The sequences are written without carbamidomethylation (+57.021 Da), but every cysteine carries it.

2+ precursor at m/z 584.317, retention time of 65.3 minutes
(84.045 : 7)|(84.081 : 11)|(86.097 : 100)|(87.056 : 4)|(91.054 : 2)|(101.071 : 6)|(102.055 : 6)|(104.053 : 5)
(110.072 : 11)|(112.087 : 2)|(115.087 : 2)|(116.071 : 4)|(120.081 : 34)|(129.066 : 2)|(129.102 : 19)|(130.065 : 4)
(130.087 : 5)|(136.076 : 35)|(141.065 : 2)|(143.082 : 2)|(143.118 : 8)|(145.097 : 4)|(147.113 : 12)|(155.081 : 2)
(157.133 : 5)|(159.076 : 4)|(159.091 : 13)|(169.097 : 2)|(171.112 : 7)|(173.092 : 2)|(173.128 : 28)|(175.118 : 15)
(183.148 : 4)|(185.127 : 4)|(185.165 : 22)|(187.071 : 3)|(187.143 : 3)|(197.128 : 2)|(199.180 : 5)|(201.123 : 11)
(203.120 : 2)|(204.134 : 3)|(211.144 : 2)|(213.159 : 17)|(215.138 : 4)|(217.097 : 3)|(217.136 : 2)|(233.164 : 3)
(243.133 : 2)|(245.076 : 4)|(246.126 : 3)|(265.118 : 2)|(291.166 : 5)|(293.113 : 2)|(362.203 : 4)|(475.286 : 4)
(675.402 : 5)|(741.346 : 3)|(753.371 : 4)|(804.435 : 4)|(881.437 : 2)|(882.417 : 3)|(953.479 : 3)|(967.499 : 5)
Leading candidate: SLYESLLASGK
ID confidence: firm
Chemical formula: C52H86N12O18
Peak annotations:
(84.045 : 7) E-18 immonium|(84.081 : 11) K-17 immonium|(86.097 : 100) L/I immonium|(87.056 : 4) ?|(91.054 : 2) ?|(101.071 : 6) ?|(102.055 : 6) E immonium|(104.053 : 5) ?
(110.072 : 11) ?|(112.087 : 2) ?|(115.087 : 2) ?|(116.071 : 4) ?|(120.081 : 34) ?|(129.066 : 2) ?|(129.102 : 19) y1-18|(130.065 : 4) ?
(130.087 : 5) y1-17|(136.076 : 35) Y immonium|(141.065 : 2) internal AS-18|(143.082 : 2) ?|(143.118 : 8) ?|(145.097 : 4) ?|(147.113 : 12) y1|(155.081 : 2) ?
(157.133 : 5) internal LA-28|(159.076 : 4) internal AS|(159.091 : 13) ?|(169.097 : 2) ?|(171.112 : 7) ?|(173.092 : 2) ?|(173.128 : 28) a2|(175.118 : 15) ?
(183.148 : 4) ?|(185.127 : 4) internal LA|(185.165 : 22) ?|(187.071 : 3) ?|(187.143 : 3) ?|(197.128 : 2) ?|(199.180 : 5) ?|(201.123 : 11) b2
(203.120 : 2) ?|(204.134 : 3) y2|(211.144 : 2) ?|(213.159 : 17) ?|(215.138 : 4) ?|(217.097 : 3) ?|(217.136 : 2) ?|(233.164 : 3) ?
(243.133 : 2) ?|(245.076 : 4) ?|(246.126 : 3) ?|(265.118 : 2) internal YE-28|(291.166 : 5) y3|(293.113 : 2) internal YE|(362.203 : 4) y4|(475.286 : 4) y5
(675.402 : 5) y7|(741.346 : 3) ?|(753.371 : 4) ?|(804.435 : 4) ?|(881.437 : 2) ?|(882.417 : 3) ?|(953.479 : 3) ?|(967.499 : 5) y9

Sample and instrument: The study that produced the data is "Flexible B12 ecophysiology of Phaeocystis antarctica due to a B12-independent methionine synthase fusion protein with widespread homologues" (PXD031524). The biological source of the sample is Phaeocystis antarctica. The proteins had been digested by trypsin. Which instrument? Q Exactive.